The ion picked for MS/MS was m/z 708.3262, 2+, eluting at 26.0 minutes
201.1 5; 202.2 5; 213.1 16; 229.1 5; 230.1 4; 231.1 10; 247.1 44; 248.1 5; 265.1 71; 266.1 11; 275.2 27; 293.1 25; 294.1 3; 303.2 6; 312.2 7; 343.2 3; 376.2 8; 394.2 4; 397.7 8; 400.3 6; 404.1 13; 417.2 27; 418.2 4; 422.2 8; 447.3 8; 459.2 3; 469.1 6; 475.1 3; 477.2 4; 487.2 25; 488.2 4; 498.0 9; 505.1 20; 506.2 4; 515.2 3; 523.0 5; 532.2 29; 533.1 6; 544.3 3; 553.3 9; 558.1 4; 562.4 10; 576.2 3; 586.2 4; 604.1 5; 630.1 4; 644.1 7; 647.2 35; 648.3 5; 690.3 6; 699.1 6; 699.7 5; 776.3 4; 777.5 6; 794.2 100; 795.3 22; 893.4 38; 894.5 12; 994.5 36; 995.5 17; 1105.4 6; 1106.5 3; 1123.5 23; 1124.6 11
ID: EYETVFDDNKR (confidence 99%)
Mods: none
Formula: C61H90N16O23
Mass error: +1.0 ppm
Share of listed intensity explained: 73%
Source protein: Aconitate hydratase A (citB, P09339)
Species: Bacillus subtilis
Observed mass: 1414.638 Da
Stretches of unproven order: E1-Y2, K10-R11
Ions assigned:
201.1 5 none; 202.2 5 none; 213.1 16 none; 229.1 5 none; 230.1 4 none; 231.1 10 none; 247.1 44 none; 248.1 5 none; 265.1 71 a2; 266.1 11 none; 275.2 27 b2-H2O; 293.1 25 b2; 294.1 3 none; 303.2 6 y2; 312.2 7 none; 343.2 3 none; 376.2 8 none; 394.2 4 a3; 397.7 8 y6++; 400.3 6 none; 404.1 13 b3-H2O; 417.2 27 y3; 418.2 4 y3 isotope; 422.2 8 b3; 447.3 8 y7++; 459.2 3 none; 469.1 6 none; 475.1 3 none; 477.2 4 none; 487.2 25 none; 488.2 4 none; 498.0 9 y8++; 505.1 20 b4-H2O; 506.2 4 b4-H2O isotope; 515.2 3 y4-NH3; 523.0 5 b4; 532.2 29 y4; 533.1 6 y4 isotope; 544.3 3 none; 553.3 9 y9-H2O++; 558.1 4 none; 562.4 10 y9++; 576.2 3 none; 586.2 4 none; 604.1 5 b5-H2O; 630.1 4 y5-NH3; 644.1 7 none; 647.2 35 y5; 648.3 5 y5 isotope; 690.3 6 none; 699.1 6 none; 699.7 5 none; 776.3 4 y6-H2O; 777.5 6 none; 794.2 100 y6; 795.3 22 y6 isotope; 893.4 38 y7; 894.5 12 y7 isotope; 994.5 36 y8; 995.5 17 y8 isotope; 1105.4 6 y9-H2O; 1106.5 3 none; 1123.5 23 y9; 1124.6 11 y9 isotope

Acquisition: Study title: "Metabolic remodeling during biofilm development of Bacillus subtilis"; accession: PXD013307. The specimen is from Bacillus subtilis subsp. subtilis NCIB 3610 = ATCC 6051 = DSM 10. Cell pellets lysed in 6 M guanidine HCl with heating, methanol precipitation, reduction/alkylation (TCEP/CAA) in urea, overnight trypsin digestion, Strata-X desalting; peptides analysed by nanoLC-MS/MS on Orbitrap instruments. Experimental condition: strain: NCIB 3610; material: pellicle biofilm cells; time: 28 h. The proteins were cleaved with trypsin. MS2 fragmentation method: HCD. Fragments were measured at unit resolution, so match them within 0.5 m/z.